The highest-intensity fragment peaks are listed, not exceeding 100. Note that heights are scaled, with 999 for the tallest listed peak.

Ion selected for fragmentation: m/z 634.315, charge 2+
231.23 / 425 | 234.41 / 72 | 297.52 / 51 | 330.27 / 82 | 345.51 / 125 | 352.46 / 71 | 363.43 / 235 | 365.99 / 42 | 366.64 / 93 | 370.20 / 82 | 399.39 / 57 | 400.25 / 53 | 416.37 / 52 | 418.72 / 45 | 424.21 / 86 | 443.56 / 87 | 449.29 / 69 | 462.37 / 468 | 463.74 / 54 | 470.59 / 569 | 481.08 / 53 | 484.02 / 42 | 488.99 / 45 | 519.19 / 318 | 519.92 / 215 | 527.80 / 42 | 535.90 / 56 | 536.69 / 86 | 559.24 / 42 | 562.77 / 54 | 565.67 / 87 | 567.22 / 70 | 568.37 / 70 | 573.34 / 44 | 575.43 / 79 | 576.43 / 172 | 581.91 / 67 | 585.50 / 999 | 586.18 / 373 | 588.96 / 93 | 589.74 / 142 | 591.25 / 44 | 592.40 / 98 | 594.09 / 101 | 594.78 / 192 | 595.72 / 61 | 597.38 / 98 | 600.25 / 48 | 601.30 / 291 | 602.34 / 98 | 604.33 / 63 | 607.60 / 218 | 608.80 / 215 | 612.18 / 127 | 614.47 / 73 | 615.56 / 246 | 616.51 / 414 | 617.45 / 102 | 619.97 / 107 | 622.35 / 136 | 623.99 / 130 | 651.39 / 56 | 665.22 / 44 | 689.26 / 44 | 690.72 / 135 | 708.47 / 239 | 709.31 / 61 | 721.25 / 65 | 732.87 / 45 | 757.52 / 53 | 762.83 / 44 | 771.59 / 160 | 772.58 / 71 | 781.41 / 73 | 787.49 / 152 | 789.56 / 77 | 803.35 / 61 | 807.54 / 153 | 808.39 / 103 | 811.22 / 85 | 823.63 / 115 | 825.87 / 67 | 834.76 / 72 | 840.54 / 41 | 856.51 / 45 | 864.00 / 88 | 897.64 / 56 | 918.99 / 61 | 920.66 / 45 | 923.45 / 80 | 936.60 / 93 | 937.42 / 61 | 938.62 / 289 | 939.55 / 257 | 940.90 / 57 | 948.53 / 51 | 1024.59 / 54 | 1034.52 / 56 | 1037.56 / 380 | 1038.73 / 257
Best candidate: TEVS(+79.97)PVIVESK [99%]
Elemental formula: C52H91N12O22P
Calculated mass: 1266.6108 Da
Matched intensity: 40%
Cleavages seen: 7 of 10
From protein: Protein IQ-DOMAIN 32 (IQD32, Q9FXI5)
Residues: 139-149
Protein's organism: Arabidopsis thaliana
Neutral mass: 1266.615 Da
Order not shown by the fragments: T1-E2, P5-V6, S10-K11
Peak labels: 231.23 -> b2; 330.27 -> b3; 363.43 -> y3; 399.39 -> b4-H3PO4; 462.37 -> y4; 470.59 -> y9-H3PO4 2+; 519.19 -> y9 2+; 575.43 -> y5; 585.50 -> precursor-H3PO4 2+; 708.47 -> b7-H3PO4; 709.31 -> b7-H3PO4 isotope; 771.59 -> y7; 772.58 -> y7 isotope; 807.54 -> b8-H3PO4; 840.54 -> y8-H3PO4; 936.60 -> b9-H3PO4; 937.42 -> b9-H3PO4 isotope; 938.62 -> y8; 1034.52 -> b9; 1037.56 -> y9; 1038.73 -> y9 isotope

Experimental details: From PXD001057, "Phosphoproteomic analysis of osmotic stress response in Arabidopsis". Organism of origin: Arabidopsis thaliana. The experiment used LTQ Orbitrap as its mass spectrometer. Fragments were measured at unit resolution, so match them within 0.5 m/z.